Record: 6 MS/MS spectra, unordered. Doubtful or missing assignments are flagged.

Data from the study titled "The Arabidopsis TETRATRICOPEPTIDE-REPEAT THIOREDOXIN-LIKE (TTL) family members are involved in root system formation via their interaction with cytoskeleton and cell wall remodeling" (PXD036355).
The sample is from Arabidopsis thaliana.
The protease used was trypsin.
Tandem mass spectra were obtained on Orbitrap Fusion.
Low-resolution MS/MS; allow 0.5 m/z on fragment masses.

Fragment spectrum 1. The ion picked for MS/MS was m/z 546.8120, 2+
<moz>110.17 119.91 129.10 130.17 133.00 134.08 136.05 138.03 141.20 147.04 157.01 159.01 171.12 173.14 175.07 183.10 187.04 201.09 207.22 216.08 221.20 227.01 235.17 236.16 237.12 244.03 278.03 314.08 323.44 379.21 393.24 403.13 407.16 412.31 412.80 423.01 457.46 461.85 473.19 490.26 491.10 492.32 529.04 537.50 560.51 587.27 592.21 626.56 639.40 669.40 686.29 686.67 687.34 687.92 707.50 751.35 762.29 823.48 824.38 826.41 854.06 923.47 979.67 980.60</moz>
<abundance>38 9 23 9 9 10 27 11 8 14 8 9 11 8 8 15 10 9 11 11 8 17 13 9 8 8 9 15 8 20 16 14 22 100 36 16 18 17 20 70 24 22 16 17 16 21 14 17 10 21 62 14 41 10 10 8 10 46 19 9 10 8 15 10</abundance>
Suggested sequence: IGVHVRPLSN[+0.9840], firm, 98%
Modified residues: deamidation on N10
Share of listed intensity explained: 41%
Measured neutral mass: 1091.609 Da
Peak labels:
imm(H) 110.17
y1 134.08
b2 171.12
y2 221.20
a4 379.21
b4 407.16
y7 2+ 412.31
y8 2+ 461.85
y9 2+ 490.26
y5 587.27
y6 686.29
y7 823.48
y7 13C 824.38
y9 979.67
y9 13C 980.60

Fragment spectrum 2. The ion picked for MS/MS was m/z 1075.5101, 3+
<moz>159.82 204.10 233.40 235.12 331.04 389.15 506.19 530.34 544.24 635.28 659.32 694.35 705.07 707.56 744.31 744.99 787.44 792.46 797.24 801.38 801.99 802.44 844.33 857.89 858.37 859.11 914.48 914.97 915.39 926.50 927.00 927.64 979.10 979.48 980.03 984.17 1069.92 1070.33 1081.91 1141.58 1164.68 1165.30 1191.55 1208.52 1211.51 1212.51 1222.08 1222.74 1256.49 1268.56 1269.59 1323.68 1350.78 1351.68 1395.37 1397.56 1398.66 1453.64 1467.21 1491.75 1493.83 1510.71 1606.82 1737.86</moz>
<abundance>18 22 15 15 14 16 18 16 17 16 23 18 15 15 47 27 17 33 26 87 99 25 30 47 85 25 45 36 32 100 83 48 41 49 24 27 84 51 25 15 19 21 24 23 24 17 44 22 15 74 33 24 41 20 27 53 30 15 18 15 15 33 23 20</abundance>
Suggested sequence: MRLEK[+57.0215]EIETYHNLLEGGQEDFESSGAGK, speculative, 35%; alternatively MRLEKEIE[+57.0215]TYHNLLEGGQEDFESSGAGK, speculative, 20%; alternatively MRLEKE[+57.0215]IETYHNLLEGGQEDFESSGAGK, speculative, 10%
Localization is not certain.
Measured neutral mass: 3223.508 Da
Peak labels, assuming the first:
y2 204.10
y6 506.19
b4 530.34
y7 635.28
b11 2+ 744.31
b12 2+ 801.38
b6 844.33
b13 2+ 857.89
b14 2+ 914.48
b15 2+ 979.48
b25 3+ 984.17
y20 2+ 1070.33
b19 2+ 1164.68
y12 1211.51
y12 13C 1212.51
b20 2+ 1222.08
y13 1268.56
y13 13C 1269.59
b10 1350.78
b10 13C 1351.68
y14 1397.56
y14 13C 1398.66
y15 1510.71
y17 1737.86

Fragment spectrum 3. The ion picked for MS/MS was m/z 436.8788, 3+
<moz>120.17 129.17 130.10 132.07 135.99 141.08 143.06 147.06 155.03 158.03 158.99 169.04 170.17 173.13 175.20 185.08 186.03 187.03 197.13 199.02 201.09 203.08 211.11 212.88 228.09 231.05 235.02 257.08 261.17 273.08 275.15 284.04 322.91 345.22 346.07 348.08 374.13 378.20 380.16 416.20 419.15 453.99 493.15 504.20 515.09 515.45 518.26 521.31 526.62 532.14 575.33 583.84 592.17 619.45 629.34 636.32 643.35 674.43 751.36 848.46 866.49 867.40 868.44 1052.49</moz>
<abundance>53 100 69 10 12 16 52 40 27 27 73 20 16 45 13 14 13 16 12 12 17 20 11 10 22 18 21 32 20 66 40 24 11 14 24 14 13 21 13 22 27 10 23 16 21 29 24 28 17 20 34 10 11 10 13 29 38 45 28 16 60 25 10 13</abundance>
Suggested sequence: AANWN[+0.9840]DDFVKK, good, 95%
Modified residues: deamidation on N5
Share of listed intensity explained: 33%
Measured neutral mass: 1307.615 Da
Peak labels:
imm(F) 120.17
b2 143.06
y1 147.06
imm(W) 158.99
b3 257.08
y4 2+ 261.17
y2 275.15
y3 374.13
y4 521.31
y8 2+ 526.62
y9 2+ 583.84
y10 2+ 619.45
y5 636.32
y6 751.36
y7 866.49
y7 13C 867.40
y8 1052.49

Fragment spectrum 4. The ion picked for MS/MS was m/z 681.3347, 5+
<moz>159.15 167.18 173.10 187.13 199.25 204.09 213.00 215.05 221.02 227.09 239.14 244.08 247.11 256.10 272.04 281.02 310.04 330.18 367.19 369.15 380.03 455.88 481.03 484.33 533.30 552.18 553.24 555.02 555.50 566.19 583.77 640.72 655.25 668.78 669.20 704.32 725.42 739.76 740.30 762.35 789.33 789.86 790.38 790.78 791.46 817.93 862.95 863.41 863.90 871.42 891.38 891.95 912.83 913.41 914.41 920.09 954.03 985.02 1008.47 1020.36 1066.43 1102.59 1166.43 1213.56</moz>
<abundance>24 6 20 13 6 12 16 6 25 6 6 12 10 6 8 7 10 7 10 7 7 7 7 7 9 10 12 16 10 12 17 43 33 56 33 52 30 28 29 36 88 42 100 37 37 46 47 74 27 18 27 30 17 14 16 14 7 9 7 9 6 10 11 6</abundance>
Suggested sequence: DPNEKRDHMVLLEFVTAAGITHGM[+15.9949]DELYK[+57.0215], tentative, 45%; alternatively DPNEKRDHMVLLEFVTAAGITH[+57.0215]GM[+15.9949]DELYK, speculative, 25%
Localization is not certain.
Measured neutral mass: 3401.637 Da
Peak labels, assuming the first:
y1-NH3 187.13
y1 204.09
b2 213.00
b3-NH3 310.04
y2 367.19
y8 2+ 533.30
b5-H2O 566.19
y9 2+ 583.77
y11 2+ 669.20
y12 2+ 704.32
y13 2+ 739.76
b6 740.30
b13 2+ 789.33
y14 2+ 790.38
b14 2+ 863.41
y6 871.42
b15 2+ 912.83
y16 2+ 913.41
b16-H2O 2+ 954.03
y9 1166.43

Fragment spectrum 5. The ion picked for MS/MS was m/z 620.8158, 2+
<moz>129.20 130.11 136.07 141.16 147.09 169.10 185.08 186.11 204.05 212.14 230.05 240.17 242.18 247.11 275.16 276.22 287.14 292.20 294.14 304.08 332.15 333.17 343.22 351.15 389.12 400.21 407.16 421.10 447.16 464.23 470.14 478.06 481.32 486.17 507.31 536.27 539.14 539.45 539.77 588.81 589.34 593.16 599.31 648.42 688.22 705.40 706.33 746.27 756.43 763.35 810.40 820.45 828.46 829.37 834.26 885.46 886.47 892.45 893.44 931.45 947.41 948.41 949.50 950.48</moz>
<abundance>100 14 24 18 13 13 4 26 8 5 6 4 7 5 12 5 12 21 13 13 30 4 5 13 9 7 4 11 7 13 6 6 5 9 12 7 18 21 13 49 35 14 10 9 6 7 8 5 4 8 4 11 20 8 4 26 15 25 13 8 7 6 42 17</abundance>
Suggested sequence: YKE[+57.0215]DIQLM[+15.9949]K, tentative, 40%; alternatively YKED[+57.0215]IQLM[+15.9949]K, speculative, 35%
Localization is not certain.
Measured neutral mass: 1239.617 Da
Peak labels, assuming the first:
y1-H2O 129.20
y1 147.09
b2-NH3 275.16
b2 292.20
y2 294.14
y3-H2O 389.12
y3 407.16
y8 2+ 539.45
b4 593.16
y5 648.42
b5 706.33
y6-NH3 746.27
y6 763.35
b6 834.26
y7-H2O 931.45
b7 947.41
y7 949.50
y7 13C 950.48

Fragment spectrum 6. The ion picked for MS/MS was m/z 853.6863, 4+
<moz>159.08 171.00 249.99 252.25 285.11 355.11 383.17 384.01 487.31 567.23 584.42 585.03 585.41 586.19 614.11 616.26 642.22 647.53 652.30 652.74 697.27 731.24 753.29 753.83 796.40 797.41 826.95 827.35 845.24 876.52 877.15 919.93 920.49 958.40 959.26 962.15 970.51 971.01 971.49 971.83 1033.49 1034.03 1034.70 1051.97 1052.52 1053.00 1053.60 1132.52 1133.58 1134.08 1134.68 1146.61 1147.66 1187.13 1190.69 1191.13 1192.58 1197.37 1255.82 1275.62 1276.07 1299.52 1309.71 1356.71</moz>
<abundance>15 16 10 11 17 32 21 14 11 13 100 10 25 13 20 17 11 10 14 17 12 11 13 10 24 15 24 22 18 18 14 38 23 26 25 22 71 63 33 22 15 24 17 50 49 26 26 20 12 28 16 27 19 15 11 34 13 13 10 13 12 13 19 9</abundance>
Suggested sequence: LKASTDFVGLNYYTSVFSN[+0.9840]HLEKPDPSKPR, good, 90%
Modified residues: deamidation on N19
Share of listed intensity explained: 39%
Measured neutral mass: 3410.716 Da
Peak labels:
b4-NH3 or y3-NH3 383.17
y4 487.31
y5 584.42
b6 616.26
y17 3+ 647.53
y7 796.40
y7 13C 797.41
y14 2+ 826.95
y15 2+ 876.52
y16 2+ 919.93
y17 2+ 970.51
y27 3+ 1034.03
y18 2+ 1051.97
y9 1053.60
b11 1146.61
b11 13C 1147.66
y20 2+ 1190.69
y22 2+ 1275.62
b12 1309.71